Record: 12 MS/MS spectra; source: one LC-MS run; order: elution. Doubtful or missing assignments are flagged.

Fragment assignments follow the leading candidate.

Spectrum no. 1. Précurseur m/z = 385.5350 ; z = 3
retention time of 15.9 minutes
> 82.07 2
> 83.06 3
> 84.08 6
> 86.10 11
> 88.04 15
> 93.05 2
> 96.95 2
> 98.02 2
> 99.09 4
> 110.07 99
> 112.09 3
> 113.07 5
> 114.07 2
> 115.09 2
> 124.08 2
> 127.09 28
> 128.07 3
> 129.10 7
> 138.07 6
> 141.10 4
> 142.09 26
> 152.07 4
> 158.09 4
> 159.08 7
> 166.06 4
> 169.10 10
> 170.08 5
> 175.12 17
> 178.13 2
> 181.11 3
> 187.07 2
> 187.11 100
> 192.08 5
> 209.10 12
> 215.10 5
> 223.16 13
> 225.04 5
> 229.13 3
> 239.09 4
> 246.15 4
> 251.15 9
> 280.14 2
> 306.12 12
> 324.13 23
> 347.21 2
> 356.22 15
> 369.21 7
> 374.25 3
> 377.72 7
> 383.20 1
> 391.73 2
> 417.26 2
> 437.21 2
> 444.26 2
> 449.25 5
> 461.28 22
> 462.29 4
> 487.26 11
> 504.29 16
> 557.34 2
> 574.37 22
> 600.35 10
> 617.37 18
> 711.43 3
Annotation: -
Shortlist: not identified

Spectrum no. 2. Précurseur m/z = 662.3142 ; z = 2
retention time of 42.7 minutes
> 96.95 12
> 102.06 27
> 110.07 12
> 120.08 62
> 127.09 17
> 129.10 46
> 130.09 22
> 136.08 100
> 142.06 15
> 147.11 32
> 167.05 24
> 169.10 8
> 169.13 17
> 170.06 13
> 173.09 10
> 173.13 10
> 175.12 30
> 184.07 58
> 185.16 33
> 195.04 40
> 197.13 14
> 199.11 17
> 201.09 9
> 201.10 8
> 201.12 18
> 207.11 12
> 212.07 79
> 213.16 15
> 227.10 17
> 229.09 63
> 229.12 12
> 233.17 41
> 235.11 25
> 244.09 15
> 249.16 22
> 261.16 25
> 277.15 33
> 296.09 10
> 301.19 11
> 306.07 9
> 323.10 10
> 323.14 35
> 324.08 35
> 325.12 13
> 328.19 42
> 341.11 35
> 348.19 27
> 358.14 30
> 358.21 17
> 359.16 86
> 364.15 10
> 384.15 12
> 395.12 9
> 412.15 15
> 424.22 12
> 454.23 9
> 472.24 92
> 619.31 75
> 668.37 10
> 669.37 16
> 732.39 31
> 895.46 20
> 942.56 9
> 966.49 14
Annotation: 147.11 (y1+ +K); 359.16 (y3+ +N(-17.03)D); 472.24 (y4+ +I); 619.31 (y5+ +F); 732.39 (y6+ +L); 895.46 (y7+ +Y); 966.49 (y8+ +A); 229.09 (b2+ +NN); 358.14 (b3+ +E); 129.10 (y1-H2O+); 130.09 (y1-NH3+); 454.23 (y4-H2O+); 212.07 (b2-NH3+); 341.11 (b3-NH3+); 412.15 (b4-NH3+); 201.10 (a2+); 173.09 (internal EA-CO); 201.09 (internal EA); 207.11 (internal AY-CO); 233.17 (internal LF-CO); 235.11 (internal AY); 244.09 (internal NE); 249.16 (internal YL-CO); 261.16 (internal LF); 277.15 (internal YL); 348.19 (internal AYL); 364.15 (internal EAY); 424.22 (internal YLF); 102.06 (imm. E); 120.08 (imm. F); 136.08 (imm. Y)
Shortlist:
* NNEAYLFIN(-17.03)DK, probability 70%

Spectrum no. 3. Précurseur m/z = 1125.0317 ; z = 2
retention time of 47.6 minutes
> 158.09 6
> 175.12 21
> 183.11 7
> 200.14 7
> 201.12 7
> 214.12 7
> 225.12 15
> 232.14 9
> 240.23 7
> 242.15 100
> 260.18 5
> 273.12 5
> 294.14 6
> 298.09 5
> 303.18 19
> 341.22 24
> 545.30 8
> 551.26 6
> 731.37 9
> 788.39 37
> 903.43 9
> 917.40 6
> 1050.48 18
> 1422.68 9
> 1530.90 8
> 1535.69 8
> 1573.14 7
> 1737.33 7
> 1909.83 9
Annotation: 175.12 (y1+ +R); 232.14 (y2+ +G); 303.18 (y3+ +A); 545.30 (y5+ +LE); 731.37 (y6+ +E(+57.02)); 788.39 (y7+ +G); 903.43 (y8+ +D); 1050.48 (y9+ +F); 1535.69 (y14+); 242.15 (b2+ +LQ); 341.22 (b3+ +V); 158.09 (y1-NH3+); 225.12 (b2-NH3+); 183.11 (internal TV-H2O); 201.12 (internal TV); 214.12 (internal VN); 273.12 (internal GNT)
Shortlist:
* LQVVNC(+57.02)NGNTVFDGE(+57.02)LEAGR, probability 65%

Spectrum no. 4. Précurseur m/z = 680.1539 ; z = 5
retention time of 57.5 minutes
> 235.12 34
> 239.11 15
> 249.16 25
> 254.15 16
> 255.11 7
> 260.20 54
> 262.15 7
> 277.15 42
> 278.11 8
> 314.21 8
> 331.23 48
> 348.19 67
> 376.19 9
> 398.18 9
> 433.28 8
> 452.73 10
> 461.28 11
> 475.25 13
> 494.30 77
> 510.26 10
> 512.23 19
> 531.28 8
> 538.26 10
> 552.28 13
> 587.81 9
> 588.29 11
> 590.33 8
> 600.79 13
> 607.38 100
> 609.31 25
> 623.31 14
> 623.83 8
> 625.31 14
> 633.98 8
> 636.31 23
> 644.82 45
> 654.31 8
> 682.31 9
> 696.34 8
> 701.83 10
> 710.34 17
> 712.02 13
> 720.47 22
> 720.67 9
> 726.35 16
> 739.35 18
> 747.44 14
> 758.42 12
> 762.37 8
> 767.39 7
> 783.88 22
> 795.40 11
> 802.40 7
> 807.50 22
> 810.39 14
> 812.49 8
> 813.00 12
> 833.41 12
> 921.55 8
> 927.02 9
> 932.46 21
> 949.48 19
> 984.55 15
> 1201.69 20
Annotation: -
Shortlist: no peptide assigned

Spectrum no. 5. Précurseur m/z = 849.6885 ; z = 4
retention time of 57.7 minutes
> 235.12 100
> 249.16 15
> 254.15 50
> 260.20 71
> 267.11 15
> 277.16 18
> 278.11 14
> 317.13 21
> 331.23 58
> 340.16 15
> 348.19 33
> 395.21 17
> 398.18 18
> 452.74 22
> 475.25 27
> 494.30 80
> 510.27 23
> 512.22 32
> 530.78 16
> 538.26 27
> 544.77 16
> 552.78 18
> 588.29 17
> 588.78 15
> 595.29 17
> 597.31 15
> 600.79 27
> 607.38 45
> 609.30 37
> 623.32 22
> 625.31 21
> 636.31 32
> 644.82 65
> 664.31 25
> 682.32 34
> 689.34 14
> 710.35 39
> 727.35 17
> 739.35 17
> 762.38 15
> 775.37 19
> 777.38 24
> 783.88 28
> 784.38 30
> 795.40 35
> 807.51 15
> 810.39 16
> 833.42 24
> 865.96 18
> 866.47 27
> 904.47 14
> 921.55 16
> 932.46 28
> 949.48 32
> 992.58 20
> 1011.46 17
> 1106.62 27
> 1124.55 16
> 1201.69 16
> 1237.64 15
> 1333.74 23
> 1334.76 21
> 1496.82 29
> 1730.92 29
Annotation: 260.20 (y2+ +LK); 331.23 (y3+ +A); 494.30 (y4+ +Y); 607.38 (y5+ +I); 807.51 (y7+ +SI); 921.55 (y8+ +N); 992.58 (y9+ +A); 1106.62 (y10+ +N); 1333.74 (y12+ +NL); 1496.82 (y13+ +Y); 1730.92 (y15+ +PH); 865.96 (y15++); 538.26 (b5+); 595.29 (b6+ +G); 682.32 (b7+ +S); 795.40 (b8+ +L); 932.46 (b9+ +H); 609.30 (b11++ +K(+43.01)N); 644.82 (b12++ +A); 710.35 (b13++ +M); 783.88 (b14++ +F); 833.42 (b15++ +V); 588.29 (b16+++ +P); 1201.69 (y11-H2O+); 254.15 (b3-H2O+); 664.31 (b7-H2O+); 777.38 (b8-H2O+); 600.79 (b11-NH3++); 636.31 (b12-NH3++); 775.37 (b14-NH3++); 510.27 (a5+); 235.12 (internal PH); 249.16 (internal IY-CO); 267.11 (internal EH); 277.16 (internal IY); 278.11 (internal YN); 317.13 (internal NAM); 348.19 (internal IYA); 395.21 (internal HGSL); 398.18 (internal PHY); 512.22 (internal PHYN); 625.31 (internal PHYNL); 739.35 (internal PHYNLN); 784.38 (b14++ M+1); 866.47 (y15++ M+1)
Shortlist:
* LSAEHGSLHK(+43.01)NAMFVPHYNLNANSIIYALK, probability 85%

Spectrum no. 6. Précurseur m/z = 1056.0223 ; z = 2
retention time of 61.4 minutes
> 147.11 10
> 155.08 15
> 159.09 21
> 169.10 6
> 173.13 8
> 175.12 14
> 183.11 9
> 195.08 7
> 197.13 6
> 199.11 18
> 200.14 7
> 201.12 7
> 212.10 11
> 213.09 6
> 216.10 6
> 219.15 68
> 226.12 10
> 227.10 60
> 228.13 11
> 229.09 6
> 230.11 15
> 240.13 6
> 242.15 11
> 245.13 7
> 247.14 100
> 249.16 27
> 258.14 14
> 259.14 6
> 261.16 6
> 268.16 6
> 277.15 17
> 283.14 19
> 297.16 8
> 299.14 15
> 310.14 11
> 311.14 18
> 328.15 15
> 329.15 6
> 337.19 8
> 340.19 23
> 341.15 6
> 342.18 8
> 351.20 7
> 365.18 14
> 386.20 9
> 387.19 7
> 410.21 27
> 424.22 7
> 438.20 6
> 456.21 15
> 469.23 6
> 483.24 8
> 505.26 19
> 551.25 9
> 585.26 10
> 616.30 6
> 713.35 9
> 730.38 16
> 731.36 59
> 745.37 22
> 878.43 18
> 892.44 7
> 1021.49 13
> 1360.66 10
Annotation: 147.11 (y1+ +K); 505.26 (y4+ +TQE); 731.36 (y6+ +PE); 878.43 (y7+ +F); 1021.49 (y8+ +E(+14.02)); 1360.66 (y11+ +PEI); 247.14 (b2+ +VF); 410.21 (b3+ +Y); 258.14 (y2-H2O+); 386.20 (y3-H2O+); 387.19 (y3-NH3+); 616.30 (y5-H2O+); 713.35 (y6-H2O+); 219.15 (a2+); 228.13 (internal LGG); 229.09 (internal GGN); 310.14 (internal PET-H2O); 328.15 (internal PET); 340.19 (internal PEI); 341.15 (internal NPE); 342.18 (internal LGGN); 424.22 (internal FYL); 456.21 (internal PETQ); 483.24 (internal PEIE(+14.02)); 585.26 (internal PETQE)
Shortlist:
* VFYLGGNPEIE(+14.02)FPETQEK, probability 40%

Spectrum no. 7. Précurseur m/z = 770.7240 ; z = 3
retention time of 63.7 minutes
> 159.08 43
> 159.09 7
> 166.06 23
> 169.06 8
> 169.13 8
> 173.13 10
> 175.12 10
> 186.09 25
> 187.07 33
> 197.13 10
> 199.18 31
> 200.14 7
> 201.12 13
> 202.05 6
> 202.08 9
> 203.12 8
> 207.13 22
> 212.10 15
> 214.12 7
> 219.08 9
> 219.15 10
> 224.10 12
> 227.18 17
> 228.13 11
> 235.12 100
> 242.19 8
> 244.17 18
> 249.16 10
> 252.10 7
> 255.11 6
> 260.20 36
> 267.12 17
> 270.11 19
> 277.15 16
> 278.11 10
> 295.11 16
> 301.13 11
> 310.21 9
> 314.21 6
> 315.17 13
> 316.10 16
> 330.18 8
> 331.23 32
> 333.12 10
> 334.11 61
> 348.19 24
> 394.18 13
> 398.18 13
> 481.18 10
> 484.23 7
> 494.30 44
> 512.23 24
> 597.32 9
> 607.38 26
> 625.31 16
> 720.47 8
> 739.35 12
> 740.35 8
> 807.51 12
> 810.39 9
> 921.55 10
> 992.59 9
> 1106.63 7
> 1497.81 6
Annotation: 260.20 (y2+ +LK); 331.23 (y3+ +A); 494.30 (y4+ +Y); 607.38 (y5+ +I); 720.47 (y6+ +I); 807.51 (y7+ +S); 921.55 (y8+ +N); 992.59 (y9+ +A); 1106.63 (y10+ +N); 187.07 (b2+ +N(+0.98)A); 334.11 (b3+ +M(+15.99)); 481.18 (b4+ +F); 242.19 (y2-H2O+); 314.21 (y3-NH3+); 169.06 (b2-H2O+); 270.11 (b3-CH4SO+); 316.10 (b3-H2O+); 159.08 (a2+); 315.17 (internal NSI); 348.19 (internal IYA); 394.18 (internal M(+15.99)FV); 398.18 (internal PHY); 512.23 (internal PHYN); 625.31 (internal PHYNL); 739.35 (internal PHYNLN)
Shortlist:
* N(+0.98)AM(+15.99)FVPHYNLNANSIIYALK, probability 70%
* NAM(+15.99)FVPHYN(+0.98)LNANSIIYALK, probability 10%
* NAM(+15.99)FVPHYN(+0.98)LNANSILYALK, probability 10%

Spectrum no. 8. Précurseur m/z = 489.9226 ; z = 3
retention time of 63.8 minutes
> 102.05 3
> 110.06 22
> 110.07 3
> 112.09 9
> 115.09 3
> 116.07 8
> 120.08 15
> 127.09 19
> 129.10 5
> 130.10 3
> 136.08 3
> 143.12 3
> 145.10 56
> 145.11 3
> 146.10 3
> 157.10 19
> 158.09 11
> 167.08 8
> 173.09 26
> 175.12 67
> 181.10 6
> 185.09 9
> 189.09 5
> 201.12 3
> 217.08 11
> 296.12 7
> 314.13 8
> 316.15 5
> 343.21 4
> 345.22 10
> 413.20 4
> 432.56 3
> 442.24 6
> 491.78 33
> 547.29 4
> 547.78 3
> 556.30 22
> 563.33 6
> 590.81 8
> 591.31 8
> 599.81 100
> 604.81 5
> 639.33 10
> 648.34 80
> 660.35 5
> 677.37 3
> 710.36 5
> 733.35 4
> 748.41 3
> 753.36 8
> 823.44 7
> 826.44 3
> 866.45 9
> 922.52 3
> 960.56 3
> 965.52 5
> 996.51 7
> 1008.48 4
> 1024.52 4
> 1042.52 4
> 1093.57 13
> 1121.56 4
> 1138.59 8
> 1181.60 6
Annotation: 175.12 (y1+ +R); 345.22 (y3+ +GL); 563.33 (y5+ +AF); 677.37 (y6+ +N); 748.41 (y7+ +A); 960.56 (y9+ +VL); 556.30 (y10++ +E(+21.98)); 599.81 (y11++ +S); 648.34 (y12++ +P); 432.56 (y12+++); 173.09 (b2+ +AT); 158.09 (y1-NH3+); 660.35 (y6-NH3+); 1093.57 (y10-H2O+); 547.29 (y10-H2O++); 547.78 (y10-NH3++); 1181.60 (y11-NH3+); 590.81 (y11-H2O++); 591.31 (y11-NH3++); 639.33 (y12-H2O++); 145.10 (a2+); 157.10 (internal PS-CO); 167.08 (internal PS-H2O); 185.09 (internal PS); 112.09 (imm. R-NH3); 120.08 (imm. F); 146.10 (a2+ M+1)
Shortlist:
* ATPSEVLANAFGLR + a sodium ion in place of a proton (+21.982 Da) (site open), probability 90%

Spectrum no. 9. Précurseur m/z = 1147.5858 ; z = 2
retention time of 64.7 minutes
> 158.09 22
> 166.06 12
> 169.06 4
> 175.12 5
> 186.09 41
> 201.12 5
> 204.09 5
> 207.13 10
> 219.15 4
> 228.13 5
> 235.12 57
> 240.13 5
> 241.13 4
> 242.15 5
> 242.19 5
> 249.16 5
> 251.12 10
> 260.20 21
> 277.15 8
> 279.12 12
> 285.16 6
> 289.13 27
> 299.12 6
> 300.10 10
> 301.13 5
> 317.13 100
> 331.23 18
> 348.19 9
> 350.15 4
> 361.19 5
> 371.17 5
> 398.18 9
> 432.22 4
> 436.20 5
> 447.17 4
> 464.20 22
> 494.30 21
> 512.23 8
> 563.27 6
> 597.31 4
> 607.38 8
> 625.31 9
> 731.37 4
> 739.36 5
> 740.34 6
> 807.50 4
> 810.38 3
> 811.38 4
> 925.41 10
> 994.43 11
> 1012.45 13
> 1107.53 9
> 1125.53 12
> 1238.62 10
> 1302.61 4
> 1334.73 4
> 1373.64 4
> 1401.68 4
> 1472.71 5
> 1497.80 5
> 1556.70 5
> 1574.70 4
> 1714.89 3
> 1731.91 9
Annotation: 260.20 (y2+ +LK); 331.23 (y3+ +A); 494.30 (y4+ +Y); 607.38 (y5+ +I); 807.50 (y7+ +SI); 1334.73 (y12+); 1497.80 (y13+ +Y); 1731.91 (y15+ +PH); 186.09 (b2+ +NA); 317.13 (b3+ +M); 464.20 (b4+ +F); 563.27 (b5+ +V); 1373.64 (b12+); 1574.70 (b14+ +NS); 242.19 (y2-H2O+); 1714.89 (y15-NH3+); 169.06 (b2-NH3+); 299.12 (b3-H2O+); 300.10 (b3-NH3+); 447.17 (b4-NH3+); 1556.70 (b14-H2O+); 158.09 (a2+); 289.13 (a3+); 436.20 (a4+); 201.12 (internal SI); 207.13 (internal PH-CO); 228.13 (internal NL); 235.12 (internal PH); 249.16 (internal IY-CO); 251.12 (internal MF-CO); 277.15 (internal IY); 279.12 (internal MF); 301.13 (internal HY); 348.19 (internal IYA); 350.15 (internal AMF); 398.18 (internal PHY); 512.23 (internal PHYN); 625.31 (internal PHYNL); 740.34 (internal PHYNLN(+0.98))
Shortlist:
* NAMFVPHYNLN(+0.98)ANSIIYALK, probability 35%
* NAMFVPHYN(+0.98)LNANSIIYALK, probability 30%
* NAMFVPHYN(+0.98)LNANSILYALK, probability 30%

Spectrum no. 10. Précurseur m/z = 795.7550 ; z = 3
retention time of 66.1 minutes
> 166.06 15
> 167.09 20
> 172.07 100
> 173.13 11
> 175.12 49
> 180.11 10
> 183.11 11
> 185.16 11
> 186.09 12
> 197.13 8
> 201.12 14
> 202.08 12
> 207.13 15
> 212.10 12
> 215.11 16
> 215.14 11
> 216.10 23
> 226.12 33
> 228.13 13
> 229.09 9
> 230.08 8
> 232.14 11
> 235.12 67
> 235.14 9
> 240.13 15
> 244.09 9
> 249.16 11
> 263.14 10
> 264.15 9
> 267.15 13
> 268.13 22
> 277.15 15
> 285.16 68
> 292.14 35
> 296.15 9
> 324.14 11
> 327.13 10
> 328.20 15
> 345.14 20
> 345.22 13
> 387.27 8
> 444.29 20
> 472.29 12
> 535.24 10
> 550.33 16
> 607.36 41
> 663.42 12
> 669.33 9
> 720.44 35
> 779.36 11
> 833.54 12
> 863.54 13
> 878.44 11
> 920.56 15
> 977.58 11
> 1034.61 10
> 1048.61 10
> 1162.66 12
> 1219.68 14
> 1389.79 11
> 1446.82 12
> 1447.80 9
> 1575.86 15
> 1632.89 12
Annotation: 175.12 (y1+ +R); 387.27 (y3+ +VI); 550.33 (y4+ +Y); 663.42 (y5+ +L); 863.54 (y7+ +SL); 977.58 (y8+ +N); 1048.61 (y9+ +A); 1162.66 (y10+ +N); 1389.79 (y12+ +NI); 1575.86 (y13+ +W); 172.07 (b2+ +NG); 285.16 (b3+ +I); 669.33 (b11++); 267.15 (b3-H2O+); 268.13 (b3-NH3+)
Shortlist:
* NGIYAPH(+57.02)WNINANSLLYVIR, probability 65%

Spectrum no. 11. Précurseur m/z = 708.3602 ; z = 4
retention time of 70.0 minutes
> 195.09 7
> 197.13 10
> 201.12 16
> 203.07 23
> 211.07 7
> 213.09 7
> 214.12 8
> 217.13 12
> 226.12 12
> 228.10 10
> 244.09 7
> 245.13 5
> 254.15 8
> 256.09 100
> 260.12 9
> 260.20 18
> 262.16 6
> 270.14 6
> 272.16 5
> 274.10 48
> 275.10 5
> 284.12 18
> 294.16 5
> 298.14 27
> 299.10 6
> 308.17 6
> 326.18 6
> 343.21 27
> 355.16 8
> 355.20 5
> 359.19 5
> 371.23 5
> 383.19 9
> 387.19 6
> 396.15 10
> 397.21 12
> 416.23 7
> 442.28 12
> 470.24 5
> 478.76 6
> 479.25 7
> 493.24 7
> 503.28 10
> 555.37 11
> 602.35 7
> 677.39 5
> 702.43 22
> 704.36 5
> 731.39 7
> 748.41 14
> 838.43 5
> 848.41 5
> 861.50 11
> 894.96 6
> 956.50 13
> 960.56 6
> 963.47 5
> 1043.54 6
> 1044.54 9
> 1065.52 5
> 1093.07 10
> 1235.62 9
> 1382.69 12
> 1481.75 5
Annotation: -
Shortlist: unassigned

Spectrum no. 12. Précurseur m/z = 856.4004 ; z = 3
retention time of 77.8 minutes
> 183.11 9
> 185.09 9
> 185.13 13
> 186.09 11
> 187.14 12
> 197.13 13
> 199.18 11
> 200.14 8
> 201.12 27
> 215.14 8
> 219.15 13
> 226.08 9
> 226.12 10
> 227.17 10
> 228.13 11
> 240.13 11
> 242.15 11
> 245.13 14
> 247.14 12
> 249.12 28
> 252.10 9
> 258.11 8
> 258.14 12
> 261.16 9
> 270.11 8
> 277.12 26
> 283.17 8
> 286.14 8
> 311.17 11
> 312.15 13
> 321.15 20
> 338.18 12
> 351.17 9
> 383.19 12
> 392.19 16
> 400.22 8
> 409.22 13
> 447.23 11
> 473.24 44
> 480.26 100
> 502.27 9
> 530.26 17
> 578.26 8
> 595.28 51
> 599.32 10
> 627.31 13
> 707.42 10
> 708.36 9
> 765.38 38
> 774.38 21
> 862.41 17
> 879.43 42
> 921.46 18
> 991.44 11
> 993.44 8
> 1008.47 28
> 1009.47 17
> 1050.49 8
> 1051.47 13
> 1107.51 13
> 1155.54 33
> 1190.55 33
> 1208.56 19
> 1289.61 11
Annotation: 338.18 (y2+ +YR); 409.22 (y3+ +A); 480.26 (y4+ +A); 595.28 (y5+ +D); 708.36 (y6+ +I); 765.38 (y7+ +G); 383.19 (y7++); 879.43 (y8+ +N); 1008.47 (y9+ +E); 185.13 (b2+ +IA); 578.26 (b5+ +DMF); 1155.54 (b9+); 321.15 (y2-NH3+); 392.19 (y3-NH3+); 862.41 (y8-NH3+); 991.44 (y9-NH3+); 240.13 (internal GTV-H2O); 258.11 (internal DAA); 258.14 (internal GTV); 286.14 (internal GID)
Shortlist:
* IADMFPFFE(+57.02)GTVFENGIDAAYR, probability 30%
* (+57.02)-IADMFPFFEGTVFENGIDAAYR, probability 10%
The site of the modification is ambiguous.

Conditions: The enzyme used for digestion was trypsin. Precursors were fragmented using HCD.